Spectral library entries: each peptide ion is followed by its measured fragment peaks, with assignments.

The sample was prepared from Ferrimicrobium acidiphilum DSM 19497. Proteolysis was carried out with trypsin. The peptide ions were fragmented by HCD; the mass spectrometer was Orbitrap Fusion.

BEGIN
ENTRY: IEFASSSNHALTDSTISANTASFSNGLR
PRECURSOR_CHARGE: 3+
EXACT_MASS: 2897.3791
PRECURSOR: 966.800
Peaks
- 215.139 ... 12 "a2"
- 243.134 ... 24 "b2"
- 325.187 ... 12
- 345.224 ... 13 "y3"
- 390.204 ... 14 "b3"
- 524.248 ... 14
- 546.301 ... 24 "y5"
- 581.790 ... 11
- 687.324 ... 23 "b13++"
- 693.368 ... 24 "y6"
- 719.887 ... 12
- 720.380 ... 16
- 721.834 ... 12 "b14-H2O++"
- 730.841 ... 11 "b14++"
- 744.384 ... 21
- 763.352 ... 42
- 772.358 ... 42 "b15-H2O++"
- 780.400 ... 63 "y7"
- 781.390 ... 42
- 828.895 ... 12 "b16-H2O++"
- 851.438 ... 65 "y8"
- 868.449 ... 13
- 872.413 ... 19 "b17-H2O++"
- 952.486 ... 47 "y9"
- 960.824 ... 33
- 961.159 ... 78
- 1024.486 ... 18 "b20++"
- 1044.479 ... 15 "b10"
- 1048.518 ... 16 "y10-H2O"
- 1049.514 ... 21 "y10-NH3"
- 1050.499 ... 13
- 1062.546 ... 12
- 1066.530 ... 72 "y10"
- 1090.066 ... 17
- 1120.548 ... 15 "y11-NH3"
- 1137.563 ... 41 "y11"
- 1157.563 ... 38 "b11"
- 1159.552 ... 12
- 1162.574 ... 44
- 1163.581 ... 44
- 1188.125 ... 24
- 1188.627 ... 43
- 1189.608 ... 12
- 1199.599 ... 13
- 1206.595 ... 18 "y12-H2O"
- 1207.577 ... 36 "y12-NH3"
- 1214.582 ... 14
- 1215.594 ... 15
- 1220.083 ... 12
- 1224.598 ... 100 "y12"
- 1258.607 ... 13 "b12"
- 1320.635 ... 16
- 1328.642 ... 13 "y26++"
- 1337.688 ... 15 "y13"
- 1373.625 ... 19 "b13"
- 1410.699 ... 23
- 1411.705 ... 33
- 1460.666 ... 12 "b14"
- 1486.757 ... 18
- 1487.759 ... 28
- 1488.740 ... 12
- 1543.708 ... 23 "b15-H2O"
- 1561.717 ... 19 "b15"
- 1674.792 ... 22 "b16"
END
P(correct): 0.99